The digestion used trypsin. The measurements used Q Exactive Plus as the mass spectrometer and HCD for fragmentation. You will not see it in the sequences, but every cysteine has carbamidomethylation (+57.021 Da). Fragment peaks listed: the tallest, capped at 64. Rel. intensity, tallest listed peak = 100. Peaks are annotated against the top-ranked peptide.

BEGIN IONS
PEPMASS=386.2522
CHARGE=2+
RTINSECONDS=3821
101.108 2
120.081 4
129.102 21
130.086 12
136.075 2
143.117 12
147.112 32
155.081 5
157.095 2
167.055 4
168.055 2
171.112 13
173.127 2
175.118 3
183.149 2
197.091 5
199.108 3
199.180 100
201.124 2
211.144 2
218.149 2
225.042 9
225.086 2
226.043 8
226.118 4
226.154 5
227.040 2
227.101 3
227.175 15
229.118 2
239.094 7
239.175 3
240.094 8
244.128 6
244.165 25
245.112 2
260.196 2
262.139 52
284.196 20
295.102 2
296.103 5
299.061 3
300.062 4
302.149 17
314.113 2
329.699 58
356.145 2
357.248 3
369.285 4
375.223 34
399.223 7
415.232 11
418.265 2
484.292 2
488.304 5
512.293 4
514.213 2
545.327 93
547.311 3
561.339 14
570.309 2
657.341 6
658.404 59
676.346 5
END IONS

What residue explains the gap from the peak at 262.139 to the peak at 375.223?
Subtraction gives 113.084, which matches the residue mass of leucine or isoleucine (L/I) (113.084).

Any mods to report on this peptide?
No reportable modification.

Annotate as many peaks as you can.
immonium K (101.11), y1-18 (129.10), y1-17 (130.09), int(LG-28) (143.12), y1 (147.11), int(LG) (171.11), a2 (199.18), int(ID-28) (201.12), b2 (227.18), int(ID) (229.12), y2-18 (244.13), y2-17 (245.11), y2 (262.14), b3 (284.20), y3 (375.22), int(GIID) (399.22), y4 (488.30), y5 (545.33)

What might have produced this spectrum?
LLGIIDK
How sure: almost certain, 99%

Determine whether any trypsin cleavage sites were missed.
Count: 0.

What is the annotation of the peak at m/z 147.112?
You are looking at y1 at m/z 147.112, which corresponds to the last residue (K), charge 1+.

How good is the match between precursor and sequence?
Calculated m/z 386.2524 implies an error of -0.4 ppm.

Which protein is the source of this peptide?
Uncharacterized protein (AXG93_4009s1180, A0A176W2B1), residues 291 to 297.